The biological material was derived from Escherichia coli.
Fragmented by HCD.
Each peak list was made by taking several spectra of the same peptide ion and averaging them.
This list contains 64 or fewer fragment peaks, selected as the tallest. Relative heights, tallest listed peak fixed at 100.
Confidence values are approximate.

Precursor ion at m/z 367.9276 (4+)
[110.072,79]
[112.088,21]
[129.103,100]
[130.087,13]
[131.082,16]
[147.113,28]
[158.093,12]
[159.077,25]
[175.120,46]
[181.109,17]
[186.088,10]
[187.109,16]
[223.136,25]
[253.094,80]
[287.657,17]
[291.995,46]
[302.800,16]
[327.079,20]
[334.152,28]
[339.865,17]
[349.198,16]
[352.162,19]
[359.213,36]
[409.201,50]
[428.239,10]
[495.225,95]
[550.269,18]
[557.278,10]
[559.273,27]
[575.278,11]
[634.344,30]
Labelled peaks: 175.120 (y1), 223.136 (y3 2+), 287.657 (y4 2+), 409.201 (y6 2+), 495.225 (y8 2+), 559.273 (y9 2+), 253.094 (b2), 352.162 (b3), 158.093 (y1-NH3), 428.239 (y3-NH3), 557.278 (y4-NH3), 550.269 (y9-H2O 2+), 334.152 (b3-H2O), 110.072 (imm(H)), 112.088 (imm(R-NH3))
Sequences that fit:
* HDVKGDNEENRR - 99%
Mods: none; Monoisotopic mass: 1467.6815 Da; Share of listed intensity explained: 56%; Bond coverage: 7 of 11; Protein: Fructose-1,6-bisphosphatase 1 class 2 (glpX, P0A9C9); Residues: 236-247; Stretches of unproven order: H1-D2, G5-D6, N7-E8, N10-R11